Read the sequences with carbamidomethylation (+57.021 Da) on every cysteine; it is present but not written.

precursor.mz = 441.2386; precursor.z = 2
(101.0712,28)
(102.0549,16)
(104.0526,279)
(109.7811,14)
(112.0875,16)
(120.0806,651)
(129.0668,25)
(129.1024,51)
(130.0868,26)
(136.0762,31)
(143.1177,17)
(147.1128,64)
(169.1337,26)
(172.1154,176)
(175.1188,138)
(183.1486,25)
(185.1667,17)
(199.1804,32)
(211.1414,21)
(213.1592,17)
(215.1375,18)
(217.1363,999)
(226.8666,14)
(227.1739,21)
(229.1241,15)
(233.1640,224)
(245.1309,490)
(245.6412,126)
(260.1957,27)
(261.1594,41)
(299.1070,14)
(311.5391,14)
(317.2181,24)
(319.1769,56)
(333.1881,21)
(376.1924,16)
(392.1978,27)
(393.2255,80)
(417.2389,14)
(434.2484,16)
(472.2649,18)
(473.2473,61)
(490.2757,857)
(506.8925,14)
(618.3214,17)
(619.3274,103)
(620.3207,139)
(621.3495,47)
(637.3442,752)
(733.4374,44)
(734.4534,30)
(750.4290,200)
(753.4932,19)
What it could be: {"MLFPFAR": "high, 98%"}
Mods: none | Neutral mass: 880.463 Da | Order taken from the database: F5-A6
Matched peaks:
(101.0712,28) unknown
(102.0549,16) unknown
(104.0526,279) immonium M
(109.7811,14) unknown
(112.0875,16) immonium R-NH3
(120.0806,651) immonium F
(129.0668,25) unknown
(129.1024,51) unknown
(130.0868,26) unknown
(136.0762,31) unknown
(143.1177,17) unknown
(147.1128,64) unknown
(169.1337,26) unknown
(172.1154,176) unknown
(175.1188,138) y(1)
(183.1486,25) unknown
(185.1667,17) unknown
(199.1804,32) unknown
(211.1414,21) unknown
(213.1592,17) unknown
(215.1375,18) unknown
(217.1363,999) a(2)
(226.8666,14) unknown
(227.1739,21) unknown
(229.1241,15) unknown
(233.1640,224) internal LF-CO
(245.1309,490) b(2)
(245.6412,126) y(4)²⁺
(260.1957,27) unknown
(261.1594,41) internal LF
(299.1070,14) unknown
(311.5391,14) unknown
(317.2181,24) unknown
(319.1769,56) y(5)²⁺
(333.1881,21) unknown
(376.1924,16) y(3)-NH3
(392.1978,27) b(3)
(393.2255,80) y(3)
(417.2389,14) unknown
(434.2484,16) unknown
(472.2649,18) y(4)-H2O
(473.2473,61) y(4)-NH3
(490.2757,857) y(4)
(506.8925,14) unknown
(618.3214,17) unknown
(619.3274,103) unknown
(620.3207,139) y(5)-NH3
(621.3495,47) unknown
(637.3442,752) y(5)
(733.4374,44) unknown
(734.4534,30) unknown
(750.4290,200) y(6)
(753.4932,19) unknown

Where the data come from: Protease used: trypsin. Fragmentation was carried out by HCD, with Orbitrap Exploris 480 as the instrument.